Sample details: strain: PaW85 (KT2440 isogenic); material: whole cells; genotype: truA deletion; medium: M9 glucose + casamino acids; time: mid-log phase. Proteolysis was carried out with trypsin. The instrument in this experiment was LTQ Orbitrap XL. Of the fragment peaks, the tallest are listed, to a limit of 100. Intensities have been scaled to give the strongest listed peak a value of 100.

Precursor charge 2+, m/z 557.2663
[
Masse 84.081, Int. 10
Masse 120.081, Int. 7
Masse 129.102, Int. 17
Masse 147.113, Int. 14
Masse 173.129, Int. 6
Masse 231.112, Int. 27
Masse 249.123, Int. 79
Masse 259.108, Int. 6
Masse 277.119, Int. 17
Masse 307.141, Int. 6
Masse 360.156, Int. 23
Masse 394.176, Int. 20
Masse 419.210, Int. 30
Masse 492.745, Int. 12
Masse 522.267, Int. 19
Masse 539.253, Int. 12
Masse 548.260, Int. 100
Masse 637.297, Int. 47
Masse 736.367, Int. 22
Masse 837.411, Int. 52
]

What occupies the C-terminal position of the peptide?
K (lysine).

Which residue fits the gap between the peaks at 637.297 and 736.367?
For a gap of 99.070, the match is valine (V), with residue mass 99.068.

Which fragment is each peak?
y1 (147.11); y2 (307.14); y3 (394.18); y4 (522.27); y5 (637.30); y6 (736.37); y7 (837.41); y7²⁺ (419.21); y8²⁺ (492.75); b2 (277.12); y1-H2O (129.10); b2-H2O (259.11); b3-H2O (360.16); a2 (249.12); prec-H2O²⁺ (548.26); imm K-NH3 (84.08); imm F (120.08)

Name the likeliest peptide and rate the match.
EFTVDKSC(cam)K, probability 99%

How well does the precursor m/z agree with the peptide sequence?
Since the calculated m/z is 557.2659, the error works out to +0.8 ppm.